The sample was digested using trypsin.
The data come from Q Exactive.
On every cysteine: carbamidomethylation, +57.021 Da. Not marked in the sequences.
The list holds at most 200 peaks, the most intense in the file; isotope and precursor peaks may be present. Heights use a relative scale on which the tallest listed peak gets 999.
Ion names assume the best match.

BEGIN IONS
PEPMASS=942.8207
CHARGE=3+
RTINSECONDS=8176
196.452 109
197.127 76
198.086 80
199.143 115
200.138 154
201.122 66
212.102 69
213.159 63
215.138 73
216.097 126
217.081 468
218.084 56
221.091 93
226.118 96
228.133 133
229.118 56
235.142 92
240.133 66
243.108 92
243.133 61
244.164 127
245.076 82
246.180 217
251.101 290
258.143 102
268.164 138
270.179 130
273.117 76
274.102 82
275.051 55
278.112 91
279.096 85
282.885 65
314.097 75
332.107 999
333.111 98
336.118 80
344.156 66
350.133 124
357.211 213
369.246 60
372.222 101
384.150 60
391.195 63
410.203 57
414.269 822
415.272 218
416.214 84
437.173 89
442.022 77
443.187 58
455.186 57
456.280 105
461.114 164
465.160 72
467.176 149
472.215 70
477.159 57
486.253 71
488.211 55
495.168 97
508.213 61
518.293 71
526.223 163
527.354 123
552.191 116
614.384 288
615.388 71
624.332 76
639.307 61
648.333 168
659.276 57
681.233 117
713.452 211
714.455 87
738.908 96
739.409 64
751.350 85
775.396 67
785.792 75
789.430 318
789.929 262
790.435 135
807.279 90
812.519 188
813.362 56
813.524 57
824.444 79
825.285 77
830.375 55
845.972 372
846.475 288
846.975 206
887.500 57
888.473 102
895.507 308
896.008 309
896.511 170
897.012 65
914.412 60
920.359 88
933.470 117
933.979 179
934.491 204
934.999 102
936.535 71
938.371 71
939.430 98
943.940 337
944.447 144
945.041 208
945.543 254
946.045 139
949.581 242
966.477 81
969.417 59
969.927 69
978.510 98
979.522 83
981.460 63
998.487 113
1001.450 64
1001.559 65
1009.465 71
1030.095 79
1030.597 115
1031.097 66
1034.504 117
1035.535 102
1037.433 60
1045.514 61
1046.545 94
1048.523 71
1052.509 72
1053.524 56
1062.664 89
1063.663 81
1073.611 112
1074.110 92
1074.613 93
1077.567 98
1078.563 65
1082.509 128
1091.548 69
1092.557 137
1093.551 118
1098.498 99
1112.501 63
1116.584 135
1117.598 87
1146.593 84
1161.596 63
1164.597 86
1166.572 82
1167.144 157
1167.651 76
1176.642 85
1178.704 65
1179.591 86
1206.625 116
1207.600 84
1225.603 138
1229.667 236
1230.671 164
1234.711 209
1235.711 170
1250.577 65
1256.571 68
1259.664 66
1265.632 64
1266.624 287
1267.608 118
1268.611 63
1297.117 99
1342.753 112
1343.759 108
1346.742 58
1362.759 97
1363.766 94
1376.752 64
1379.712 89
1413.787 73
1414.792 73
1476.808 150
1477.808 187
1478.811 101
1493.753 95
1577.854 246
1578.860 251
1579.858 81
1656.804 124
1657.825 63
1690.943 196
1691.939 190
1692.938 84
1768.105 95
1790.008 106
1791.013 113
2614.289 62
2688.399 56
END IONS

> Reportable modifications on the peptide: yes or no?
No, nothing to report.

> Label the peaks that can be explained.
y2 = 246.180, y4 = 414.269, y5 = 527.354, y6 = 614.384, y7 = 713.452, y8 = 812.519, y9 = 949.581, y10 = 1062.664, y12 = 1234.711, y13 = 1362.759, y14 = 1476.808, y14^2 = 738.908, y15 = 1577.854, y15^2 = 789.430, y16 = 1690.943, y16^2 = 845.972, y17 = 1790.008, y17^2 = 895.507, y18^2 = 945.041, y20^2 = 1030.095, y21^2 = 1073.611, b2 = 217.081, b3 = 332.107, b4 = 495.168, b5 = 552.191, b6 = 681.233, b8 = 825.285, b9 = 938.371, b10 = 1037.433, y18-NH3^2 = 936.535, b3-H2O = 314.097, b4-H2O = 477.159, b8-H2O = 807.279, b9-H2O = 920.359, a4 = 467.176, LT-H2O internal = 197.127, TN-H2O internal = 198.086, VV internal = 199.143, SL internal = 201.122, LV internal = 213.159, LT internal = 215.138, TN internal = 216.097, YG internal = 221.091, DL internal = 229.118, SGL-H2O internal = 240.133, NQ internal = 243.108, ED internal = 245.076, DY-CO internal = 251.101, SGL internal = 258.143, PAV internal = 268.164, GLV internal = 270.179, GES internal = 274.102, DY internal = 279.096, DYG internal = 336.118, TNQ internal = 344.156, YGE internal = 350.133, SGLV internal = 357.211, GLVV internal = 369.246, EDYG internal = 465.160, b2 iso1 = 218.084, b3 iso1 = 333.111, y4 iso1 = 415.272, y6 iso1 = 615.388, y7 iso1 = 714.455, y14^2 iso1 = 739.409, y15^2 iso1 = 789.929, y15^2 iso2 = 790.435, y8 iso1 = 813.524, y16^2 iso1 = 846.475, y16^2 iso2 = 846.975, y17^2 iso1 = 896.008, y17^2 iso2 = 896.511, y17^2 iso3 = 897.012, y18^2 iso1 = 945.543, y18^2 iso2 = 946.045, y20^2 iso1 = 1030.597, y20^2 iso2 = 1031.097, y10 iso1 = 1063.663, y21^2 iso1 = 1074.110, y21^2 iso2 = 1074.613, y12 iso1 = 1235.711, y13 iso1 = 1363.766, y14 iso1 = 1477.808, y14 iso2 = 1478.811, y15 iso1 = 1578.860, y15 iso2 = 1579.858, y16 iso1 = 1691.939, y16 iso2 = 1692.938, y17 iso1 = 1791.013

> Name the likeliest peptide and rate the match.
SEDYGESGLVVLTNQGDLHVVSLPAVK
Estimated probability: 99%

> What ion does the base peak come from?
Ion: b3. m/z: 332.107. Corresponds to the first 3 residues (SED), charge 1+.

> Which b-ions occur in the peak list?
b2, b3, b4, b5, b6, b8, b9 and b10.